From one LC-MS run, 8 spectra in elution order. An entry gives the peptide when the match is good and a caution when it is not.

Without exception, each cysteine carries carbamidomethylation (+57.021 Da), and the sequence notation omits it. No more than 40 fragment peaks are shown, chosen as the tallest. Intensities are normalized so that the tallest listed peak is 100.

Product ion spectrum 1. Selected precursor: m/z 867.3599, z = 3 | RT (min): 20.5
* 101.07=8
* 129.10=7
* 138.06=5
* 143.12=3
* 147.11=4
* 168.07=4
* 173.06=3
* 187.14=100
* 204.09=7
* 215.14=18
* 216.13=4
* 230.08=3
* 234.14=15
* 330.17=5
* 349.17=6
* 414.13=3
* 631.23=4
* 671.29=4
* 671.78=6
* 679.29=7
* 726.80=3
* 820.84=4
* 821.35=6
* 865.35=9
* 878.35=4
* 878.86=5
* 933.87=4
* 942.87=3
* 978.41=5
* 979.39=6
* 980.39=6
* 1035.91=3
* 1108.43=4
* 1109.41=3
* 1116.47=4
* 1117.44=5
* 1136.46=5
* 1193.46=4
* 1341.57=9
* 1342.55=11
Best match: TLNGGSDAQDGNQPQHN[Deamidated]GESNEDSK
Est. probability: 60%
Competing matches: TLNGGSDAQDGN[Deamidated]QPQHNGESNEDSK - 20%; TLNGGSDAQDGNQ[Deamidated]PQHNGESNEDSK - 5%
The peaks do not settle the modification site.
Taxon: Homo sapiens
Marked peaks for the leading candidate:
| m/z | ion |
|---|---|
| 147.11 | y1 |
| 234.14 | y2 |
| 349.17 | y3 |
| 679.29 | y6 |
| 865.35 | y8 |
| 980.39 | y9 |
| 1117.44 | y10 |
| 1342.55 | y12 |
| 671.78 | y12^2+ |
| 821.35 | y15^2+ |
| 878.86 | y16^2+ |
| 942.87 | y17^2+ |
| 978.41 | y18^2+ |
| 1035.91 | y19^2+ |
| 1136.46 | y22^2+ |
| 1193.46 | y23^2+ |
| 215.14 | b2 |
| 129.10 | y1-H2O |
| 216.13 | y2-H2O |
| 726.80 | y13-H2O^2+ |
| 933.87 | y17-H2O^2+ |
| 187.14 | a2 |
| 173.06 | int DG |
| 101.07 | immonium Q |

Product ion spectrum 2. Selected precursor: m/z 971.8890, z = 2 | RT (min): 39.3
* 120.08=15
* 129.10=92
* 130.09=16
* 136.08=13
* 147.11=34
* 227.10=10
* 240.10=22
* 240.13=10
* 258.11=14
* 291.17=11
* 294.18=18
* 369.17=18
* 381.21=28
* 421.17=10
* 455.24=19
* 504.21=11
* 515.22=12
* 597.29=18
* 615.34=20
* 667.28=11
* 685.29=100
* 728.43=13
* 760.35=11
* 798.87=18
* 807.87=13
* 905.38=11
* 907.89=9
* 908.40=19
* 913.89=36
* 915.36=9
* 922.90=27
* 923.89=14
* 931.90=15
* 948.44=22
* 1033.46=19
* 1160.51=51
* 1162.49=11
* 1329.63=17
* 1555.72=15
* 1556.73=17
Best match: DDQRST[Phospho]PDSTYSESFK
Est. probability: 65%
Competing matches: DDQRS[Phospho]TPDSTYSESFK - 30%
The peaks do not settle the modification site.
Taxon: Homo sapiens
Marked peaks for the leading candidate:
| m/z | ion |
|---|---|
| 147.11 | y1 |
| 294.18 | y2 |
| 381.21 | y3 |
| 597.29 | y5 |
| 760.35 | y6 |
| 948.44 | y8 |
| 1160.51 | y10 |
| 515.22 | b4 |
| 129.10 | y1-H2O |
| 130.09 | y1-NH3 |
| 807.87 | y14-H3PO4^2+ |
| 685.29 | b6-H3PO4 |
| 922.90 | p-H3PO4^2+ |
| 120.08 | immonium F |
| 136.08 | immonium Y |

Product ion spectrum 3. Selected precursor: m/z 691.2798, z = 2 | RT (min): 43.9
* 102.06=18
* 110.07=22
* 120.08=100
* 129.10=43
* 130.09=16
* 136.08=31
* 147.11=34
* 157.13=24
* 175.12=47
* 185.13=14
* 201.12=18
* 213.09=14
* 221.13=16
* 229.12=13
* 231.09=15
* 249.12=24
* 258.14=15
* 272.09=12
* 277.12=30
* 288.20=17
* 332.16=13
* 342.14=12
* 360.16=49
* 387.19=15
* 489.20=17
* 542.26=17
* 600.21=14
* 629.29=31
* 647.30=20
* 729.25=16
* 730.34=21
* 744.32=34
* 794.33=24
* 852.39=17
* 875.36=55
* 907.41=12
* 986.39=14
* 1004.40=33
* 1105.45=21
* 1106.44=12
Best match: [Formyl]-TFTEMDSHEEK
Est. probability: 85%
Error: -3.8 ppm; Matched intensity: 61%; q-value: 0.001; Taxon: Homo sapiens
Marked peaks:
| m/z | ion |
|---|---|
| 147.11 | y1 |
| 542.26 | y4 |
| 629.29 | y5 |
| 744.32 | y6 |
| 875.36 | y7 |
| 1004.40 | y8 |
| 1105.45 | y9 |
| 277.12 | b2 |
| 129.10 | y1-H2O |
| 130.09 | y1-NH3 |
| 258.14 | y2-H2O |
| 387.19 | y3-H2O |
| 986.39 | y8-H2O |
| 360.16 | b3-H2O |
| 489.20 | b4-H2O |
| 102.06 | a1 |
| 249.12 | a2 |
| 110.07 | immonium H |
| 120.08 | immonium F |

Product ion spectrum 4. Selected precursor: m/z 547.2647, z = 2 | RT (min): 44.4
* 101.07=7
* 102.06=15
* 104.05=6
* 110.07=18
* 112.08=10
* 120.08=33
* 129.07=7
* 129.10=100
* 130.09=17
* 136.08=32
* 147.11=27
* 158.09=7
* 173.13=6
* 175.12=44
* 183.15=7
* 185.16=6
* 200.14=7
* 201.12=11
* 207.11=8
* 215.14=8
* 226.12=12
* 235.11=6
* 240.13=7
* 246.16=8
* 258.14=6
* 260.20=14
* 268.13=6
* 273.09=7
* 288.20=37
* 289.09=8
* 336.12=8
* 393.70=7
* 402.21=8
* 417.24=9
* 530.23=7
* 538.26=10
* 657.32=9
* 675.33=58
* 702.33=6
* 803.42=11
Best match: [Formyl]-FDKEEEIR
Est. probability: 90%
Error: +5.6 ppm; Matched intensity: 42%; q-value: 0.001; Taxon: Homo sapiens
Marked peaks:
| m/z | ion |
|---|---|
| 175.12 | y1 |
| 288.20 | y2 |
| 417.24 | y3 |
| 675.33 | y5 |
| 803.42 | y6 |
| 402.21 | y6^2+ |
| 158.09 | y1-NH3 |
| 657.32 | y5-H2O |
| 393.70 | y6-NH3^2+ |
| 273.09 | b2-H2O |
| 530.23 | b4-H2O |
| 538.26 | p-H2O^2+ |
| 102.06 | immonium E |
| 120.08 | immonium F |

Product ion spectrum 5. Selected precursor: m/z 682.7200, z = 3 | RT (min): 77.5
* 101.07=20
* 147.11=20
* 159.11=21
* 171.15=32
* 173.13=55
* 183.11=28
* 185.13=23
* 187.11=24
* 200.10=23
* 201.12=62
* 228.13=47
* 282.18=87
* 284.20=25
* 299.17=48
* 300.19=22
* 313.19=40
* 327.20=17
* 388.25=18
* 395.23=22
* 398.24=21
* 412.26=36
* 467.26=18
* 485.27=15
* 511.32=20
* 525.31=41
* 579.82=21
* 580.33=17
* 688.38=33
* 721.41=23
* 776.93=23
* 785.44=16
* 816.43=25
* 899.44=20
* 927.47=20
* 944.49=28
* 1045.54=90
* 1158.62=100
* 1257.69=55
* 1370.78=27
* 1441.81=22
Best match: no reliable match

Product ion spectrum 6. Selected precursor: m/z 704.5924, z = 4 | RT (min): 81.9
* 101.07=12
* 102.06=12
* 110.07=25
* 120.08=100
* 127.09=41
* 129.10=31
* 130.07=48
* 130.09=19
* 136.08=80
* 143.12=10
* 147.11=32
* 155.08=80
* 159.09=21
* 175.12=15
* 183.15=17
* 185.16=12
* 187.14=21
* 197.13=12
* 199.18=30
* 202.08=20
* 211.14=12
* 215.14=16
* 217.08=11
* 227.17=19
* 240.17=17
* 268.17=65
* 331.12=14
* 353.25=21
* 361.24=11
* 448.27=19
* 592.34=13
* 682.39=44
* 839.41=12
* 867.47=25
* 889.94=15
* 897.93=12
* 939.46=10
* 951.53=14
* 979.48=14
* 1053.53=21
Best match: GPLINSEFYTGWLDHW[Dioxidation]GQPHSTIK
Est. probability: 20%
Competing matches: GPLINSEFYTGW[Dioxidation]LDHWGQPHSTIK - 20%
The peaks do not settle the modification site.
Marked peaks for the leading candidate:
| m/z | ion |
|---|---|
| 147.11 | y1 |
| 361.24 | y3 |
| 448.27 | y4 |
| 682.39 | y6 |
| 867.47 | y8 |
| 897.93 | y15^2+ |
| 155.08 | b2 |
| 268.17 | b3 |
| 129.10 | y1-H2O |
| 130.09 | y1-NH3 |
| 127.09 | a2 |
| 240.17 | a3 |
| 183.15 | int PL-CO |
| 187.14 | int TI-CO |
| 197.13 | int TI-H2O |
| 199.18 | int LI-CO |
| 202.08 | int NS |
| 211.14 | int PL |
| 215.14 | int TI |
| 217.08 | int SE |
| 227.17 | int LI |
| 331.12 | int NSE |
| 101.07 | immonium Q |
| 102.06 | immonium E |
| 110.07 | immonium H |
| 120.08 | immonium F |
| 136.08 | immonium Y |
| 159.09 | immonium W |

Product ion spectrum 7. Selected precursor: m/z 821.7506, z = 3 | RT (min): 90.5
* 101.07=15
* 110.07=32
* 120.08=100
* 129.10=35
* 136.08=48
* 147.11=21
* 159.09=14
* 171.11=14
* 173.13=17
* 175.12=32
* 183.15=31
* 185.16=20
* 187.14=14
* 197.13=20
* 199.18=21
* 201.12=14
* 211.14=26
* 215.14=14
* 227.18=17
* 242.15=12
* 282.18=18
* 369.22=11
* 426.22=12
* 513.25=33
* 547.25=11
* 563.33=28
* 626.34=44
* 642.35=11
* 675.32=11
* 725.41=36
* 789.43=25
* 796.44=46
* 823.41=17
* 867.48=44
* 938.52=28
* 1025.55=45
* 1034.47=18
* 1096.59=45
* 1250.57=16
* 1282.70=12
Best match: [Formyl]-KNFESLSEAFSVASAAAVLSHNR
Est. probability: 30%
Marked peaks:
| m/z | ion |
|---|---|
| 175.12 | y1 |
| 426.22 | y3 |
| 513.25 | y4 |
| 626.34 | y5 |
| 725.41 | y6 |
| 796.44 | y7 |
| 867.48 | y8 |
| 938.52 | y9 |
| 1025.55 | y10 |
| 1096.59 | y11 |
| 1282.70 | y13 |
| 136.08 | b2^2+ |
| 547.25 | b4 |
| 1034.47 | b9 |
| 1250.57 | b11-H2O |
| 675.32 | b12-H2O^2+ |
| 129.10 | a1 |
| 171.11 | int VA |
| 173.13 | int SL-CO |
| 201.12 | int SL |
| 242.15 | int AAV |
| 110.07 | immonium H |
| 120.08 | immonium F |

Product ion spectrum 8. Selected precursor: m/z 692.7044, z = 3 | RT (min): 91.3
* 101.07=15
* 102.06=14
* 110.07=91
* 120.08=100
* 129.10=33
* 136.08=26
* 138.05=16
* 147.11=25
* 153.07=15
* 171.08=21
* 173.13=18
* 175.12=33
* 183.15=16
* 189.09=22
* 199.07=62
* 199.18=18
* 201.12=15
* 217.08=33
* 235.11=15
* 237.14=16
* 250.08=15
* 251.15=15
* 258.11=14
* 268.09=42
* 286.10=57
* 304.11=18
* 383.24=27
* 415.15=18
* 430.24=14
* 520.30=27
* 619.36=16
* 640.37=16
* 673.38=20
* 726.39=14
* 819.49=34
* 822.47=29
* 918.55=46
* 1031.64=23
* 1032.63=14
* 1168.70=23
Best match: [Formyl]-STSESFIQHIVSLVHHVK
Est. probability: 90%
Error: +5.5 ppm; Matched intensity: 74%; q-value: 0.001; Taxon: Homo sapiens
Marked peaks:
| m/z | ion |
|---|---|
| 147.11 | y1 |
| 383.24 | y3 |
| 520.30 | y4 |
| 619.36 | y5 |
| 819.49 | y7 |
| 918.55 | y8 |
| 1031.64 | y9 |
| 1168.70 | y10 |
| 822.47 | y14^2+ |
| 217.08 | b2 |
| 304.11 | b3 |
| 129.10 | y1-H2O |
| 640.37 | y11-NH3^2+ |
| 199.07 | b2-H2O |
| 286.10 | b3-H2O |
| 415.15 | b4-H2O |
| 189.09 | a2 |
| 173.13 | int SL-CO |
| 201.12 | int SL |
| 235.11 | int SF |
| 237.14 | int VH |
| 251.15 | int HI |
| 101.07 | immonium Q |
| 102.06 | immonium E |
| 110.07 | immonium H |
| 120.08 | immonium F |

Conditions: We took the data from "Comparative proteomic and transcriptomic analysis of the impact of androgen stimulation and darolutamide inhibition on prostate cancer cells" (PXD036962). The sample analysed here came from Homo sapiens. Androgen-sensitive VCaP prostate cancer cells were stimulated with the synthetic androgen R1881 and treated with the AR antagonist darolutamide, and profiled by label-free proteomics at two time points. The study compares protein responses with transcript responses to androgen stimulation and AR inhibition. Sample conditions: strain: VCaP; material: prostate cancer cell line. Protease: trypsin. Spectra were recorded on Q Exactive Plus using HCD fragmentation.